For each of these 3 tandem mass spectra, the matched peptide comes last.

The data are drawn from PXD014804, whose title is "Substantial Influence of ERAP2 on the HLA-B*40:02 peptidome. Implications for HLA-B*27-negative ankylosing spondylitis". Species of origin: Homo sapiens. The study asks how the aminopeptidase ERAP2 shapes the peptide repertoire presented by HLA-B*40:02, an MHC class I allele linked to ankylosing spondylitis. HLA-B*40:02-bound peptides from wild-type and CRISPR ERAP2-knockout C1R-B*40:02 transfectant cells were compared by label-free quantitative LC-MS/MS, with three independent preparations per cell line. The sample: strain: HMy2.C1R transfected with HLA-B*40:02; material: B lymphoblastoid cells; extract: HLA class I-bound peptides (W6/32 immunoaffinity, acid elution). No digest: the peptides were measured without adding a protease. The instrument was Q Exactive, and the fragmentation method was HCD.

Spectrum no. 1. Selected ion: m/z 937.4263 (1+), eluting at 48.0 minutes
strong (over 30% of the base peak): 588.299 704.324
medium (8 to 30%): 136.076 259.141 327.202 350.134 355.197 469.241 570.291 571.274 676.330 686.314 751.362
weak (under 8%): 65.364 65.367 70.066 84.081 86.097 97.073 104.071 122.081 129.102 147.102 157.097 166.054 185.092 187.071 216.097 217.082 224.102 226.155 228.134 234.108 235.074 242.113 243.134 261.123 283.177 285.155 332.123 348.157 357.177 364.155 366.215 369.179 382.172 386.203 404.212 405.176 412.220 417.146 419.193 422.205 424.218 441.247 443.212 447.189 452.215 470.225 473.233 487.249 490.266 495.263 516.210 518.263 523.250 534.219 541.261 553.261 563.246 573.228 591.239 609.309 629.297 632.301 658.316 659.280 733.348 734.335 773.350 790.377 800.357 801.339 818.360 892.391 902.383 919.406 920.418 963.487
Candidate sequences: {"GEYPSGINT": "99%"}
PTMs: none; Precursor error: +0.2 ppm; Source protein: CCR4-NOT transcription complex subunit 8 (CNOT8, Q9UFF9); Location: 86-94; Species: Homo sapiens; Residues the ladder does not order: G1-E2
Fragment assignments: y2 (234.108); y4 (404.212); y6 (588.299); y7 (751.362); b2 (187.071); b3 (350.134); b4 (447.189); b5 (534.219); b6 (591.239); b7 (704.324); b8 (818.360); y2-H2O (216.097); y4-H2O (386.203); y5-H2O (473.233); y6-H2O (570.291); y6-NH3 (571.274); y7-H2O (733.348); y7-NH3 (734.335); b5-H2O (516.210); b6-H2O (573.228); b7-H2O (686.314); b8-H2O (800.357); b8-NH3 (801.339); a4 (419.193); a6 (563.246); a7 (676.330); a8 (790.377); prec-H2O (919.406); int PS-CO (157.097); int PS (185.092); int PSG-H2O (224.102); int IN (228.134); int PSG (242.113); int YP (261.123); int GIN (285.155); int YPS (348.157); int PSGI (355.197); int YPSG (405.176); int PSGIN (469.241); imm(P) (70.066); imm(L/I) (86.097); imm(Y) (136.076)

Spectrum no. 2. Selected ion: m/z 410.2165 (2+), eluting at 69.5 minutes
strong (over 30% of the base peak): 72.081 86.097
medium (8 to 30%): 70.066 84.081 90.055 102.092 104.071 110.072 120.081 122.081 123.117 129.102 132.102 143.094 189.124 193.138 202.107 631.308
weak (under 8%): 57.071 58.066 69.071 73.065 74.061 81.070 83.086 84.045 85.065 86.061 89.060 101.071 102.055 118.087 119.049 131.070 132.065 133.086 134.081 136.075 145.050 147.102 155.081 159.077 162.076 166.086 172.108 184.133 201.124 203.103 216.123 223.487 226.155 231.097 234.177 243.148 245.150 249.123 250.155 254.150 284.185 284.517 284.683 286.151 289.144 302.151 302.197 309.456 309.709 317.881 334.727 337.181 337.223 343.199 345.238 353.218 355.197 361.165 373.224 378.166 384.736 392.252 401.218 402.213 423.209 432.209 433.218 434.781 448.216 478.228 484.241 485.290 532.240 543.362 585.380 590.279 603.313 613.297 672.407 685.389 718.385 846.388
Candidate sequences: {"TEFPGVVA": "99%"}
PTMs: none; Precursor error: +1.3 ppm; Source protein: CCR4-NOT transcription complex subunit 7 (CNOT7, Q9UIV1); Location: 41-48; Species: Homo sapiens; Residues the ladder does not order: T1-E2, P4-G5
Fragment assignments: y1 (90.055); y2 (189.124); b2 (231.097); b3 (378.166); b5 (532.240); b6 (631.308); b6-H2O (613.297); a1 (74.061); a2 (203.103); a6 (603.313); int PGV (254.150); int FPG (302.151); int PGVV (353.218); int FPGV (401.218); imm(P) (70.066); imm(V) (72.081); imm(E-H2O) (84.045); imm(E) (102.055); imm(F) (120.081)

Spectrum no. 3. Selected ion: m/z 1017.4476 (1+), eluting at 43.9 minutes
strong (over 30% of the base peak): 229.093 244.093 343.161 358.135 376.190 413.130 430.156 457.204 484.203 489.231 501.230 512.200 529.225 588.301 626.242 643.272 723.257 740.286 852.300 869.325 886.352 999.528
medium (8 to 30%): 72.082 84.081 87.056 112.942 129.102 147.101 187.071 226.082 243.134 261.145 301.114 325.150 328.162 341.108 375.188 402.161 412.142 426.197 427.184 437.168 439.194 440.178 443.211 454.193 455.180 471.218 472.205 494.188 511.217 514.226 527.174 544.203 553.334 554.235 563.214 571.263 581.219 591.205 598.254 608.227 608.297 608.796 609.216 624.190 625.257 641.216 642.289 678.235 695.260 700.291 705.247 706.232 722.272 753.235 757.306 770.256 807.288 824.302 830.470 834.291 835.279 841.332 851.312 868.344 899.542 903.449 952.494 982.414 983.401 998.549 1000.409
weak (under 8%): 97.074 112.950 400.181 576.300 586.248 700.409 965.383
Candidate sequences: {"GENEVNNEL": "99%"}
PTMs: none; Precursor error: -0.7 ppm; Source protein: CYFIP-related Rac1 interactor B (CYRIB, Q9NUQ9); Location: 175-183; Species: Homo sapiens; Residues the ladder does not order: G1-E2
Fragment assignments: y2 (261.145); y3 (375.188); y4 (489.231); y5 (588.301); b2 (187.071); b3 (301.114); b4 (430.156); b5 (529.225); b6 (643.272); b7 (757.306); b8 (886.352); y2-H2O (243.134); y4-H2O (471.218); y4-NH3 (472.205); b4-H2O (412.142); b4-NH3 (413.130); b5-H2O (511.217); b5-NH3 (512.200); b6-H2O (625.257); b6-NH3 (626.242); b7-NH3 (740.286); b8-H2O (868.344); b8-NH3 (869.325); a4 (402.161); a5 (501.230); int NEV-H2O (325.150); int VNN (328.162); int NEV (343.161); int NNE (358.135); int NEVN (457.204); imm(V) (72.082); imm(N) (87.056)